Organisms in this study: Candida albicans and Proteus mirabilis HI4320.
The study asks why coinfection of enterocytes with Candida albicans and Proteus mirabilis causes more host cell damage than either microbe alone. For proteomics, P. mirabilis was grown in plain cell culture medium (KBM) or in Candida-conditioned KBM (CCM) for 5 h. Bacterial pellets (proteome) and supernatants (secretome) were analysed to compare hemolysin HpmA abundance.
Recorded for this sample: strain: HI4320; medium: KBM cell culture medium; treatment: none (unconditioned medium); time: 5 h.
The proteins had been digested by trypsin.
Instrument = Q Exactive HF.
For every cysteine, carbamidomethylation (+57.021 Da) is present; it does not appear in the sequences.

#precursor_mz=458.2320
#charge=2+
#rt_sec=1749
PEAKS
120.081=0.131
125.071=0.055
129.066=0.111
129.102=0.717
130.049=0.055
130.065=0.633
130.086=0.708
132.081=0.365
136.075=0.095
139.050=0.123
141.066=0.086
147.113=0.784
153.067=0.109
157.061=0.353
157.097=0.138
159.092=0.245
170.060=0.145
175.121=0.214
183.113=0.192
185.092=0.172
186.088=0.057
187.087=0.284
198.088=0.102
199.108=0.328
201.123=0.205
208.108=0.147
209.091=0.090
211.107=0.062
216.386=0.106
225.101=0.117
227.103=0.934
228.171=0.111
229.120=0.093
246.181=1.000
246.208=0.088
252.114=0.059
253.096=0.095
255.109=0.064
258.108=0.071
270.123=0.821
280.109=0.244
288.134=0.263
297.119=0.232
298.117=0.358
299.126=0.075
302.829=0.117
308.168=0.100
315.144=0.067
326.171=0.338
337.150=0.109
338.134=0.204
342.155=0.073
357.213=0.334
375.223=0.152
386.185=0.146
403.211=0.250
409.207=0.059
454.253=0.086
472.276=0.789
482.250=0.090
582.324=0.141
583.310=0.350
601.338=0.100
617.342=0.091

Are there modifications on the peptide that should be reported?
No, none to report.

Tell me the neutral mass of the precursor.
The neutral mass is 914.449 Da, from (m/z − 1.00728) × 2.

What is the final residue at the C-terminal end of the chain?
Lysine, K.

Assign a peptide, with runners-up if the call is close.
- EWQPEVK: 95%

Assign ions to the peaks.
m/z 129.10: y1-H2O
m/z 130.09: y1-NH3
m/z 147.11: y1
m/z 159.09: Imm-W
m/z 228.17: y2-H2O
m/z 246.18: y2
m/z 288.13: a2
m/z 298.12: b2-H2O
m/z 326.17: internal PEV
m/z 357.21: y3-H2O
m/z 375.22: y3
m/z 472.28: y4
m/z 582.32: y5-H2O
m/z 583.31: y5-NH3

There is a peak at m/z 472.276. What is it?
m/z 472.276: y4, the last 4 residues (PEVK), charge 1+.

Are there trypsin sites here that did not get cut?
None were missed.

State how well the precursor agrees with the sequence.
Error -0.4 ppm vs. calculated m/z 458.2322.

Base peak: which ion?
m/z 246.181 is identified as y2, representing the last 2 residues (VK), charge 1+.